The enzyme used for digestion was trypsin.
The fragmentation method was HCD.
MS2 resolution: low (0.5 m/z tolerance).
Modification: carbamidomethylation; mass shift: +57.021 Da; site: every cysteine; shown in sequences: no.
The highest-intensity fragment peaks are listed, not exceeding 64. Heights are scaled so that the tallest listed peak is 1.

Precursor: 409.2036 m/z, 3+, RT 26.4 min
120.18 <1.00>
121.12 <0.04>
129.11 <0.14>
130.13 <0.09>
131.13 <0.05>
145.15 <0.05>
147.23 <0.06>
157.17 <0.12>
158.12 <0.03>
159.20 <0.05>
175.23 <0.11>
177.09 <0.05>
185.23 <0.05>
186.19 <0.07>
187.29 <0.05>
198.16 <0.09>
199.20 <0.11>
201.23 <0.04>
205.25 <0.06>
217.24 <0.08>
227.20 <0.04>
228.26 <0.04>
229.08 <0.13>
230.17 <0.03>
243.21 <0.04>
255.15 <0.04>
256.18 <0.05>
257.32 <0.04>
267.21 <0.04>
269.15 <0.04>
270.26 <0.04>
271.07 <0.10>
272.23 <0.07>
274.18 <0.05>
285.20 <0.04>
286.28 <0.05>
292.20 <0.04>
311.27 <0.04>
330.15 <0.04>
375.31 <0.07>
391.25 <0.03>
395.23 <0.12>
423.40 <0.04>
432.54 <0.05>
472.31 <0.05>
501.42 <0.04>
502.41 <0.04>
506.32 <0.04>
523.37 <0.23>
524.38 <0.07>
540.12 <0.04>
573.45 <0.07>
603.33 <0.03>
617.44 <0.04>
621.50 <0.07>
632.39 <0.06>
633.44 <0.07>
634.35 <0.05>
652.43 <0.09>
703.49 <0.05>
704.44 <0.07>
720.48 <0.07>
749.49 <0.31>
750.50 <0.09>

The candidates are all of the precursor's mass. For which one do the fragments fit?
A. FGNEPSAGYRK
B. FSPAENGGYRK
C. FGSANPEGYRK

(C)
Matched b and y fragment ions: 6 for A, 4 for B and 10 for C.

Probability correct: 99%
Peak annotations: imm(F) = 120.18, y1-H2O = 129.11, y1 = 147.23, b2 = 205.25, b3 = 292.20, y4 = 523.37, y4+i = 524.38, y5 = 652.43, b7 = 703.49, y6 = 749.49, y6+i = 750.50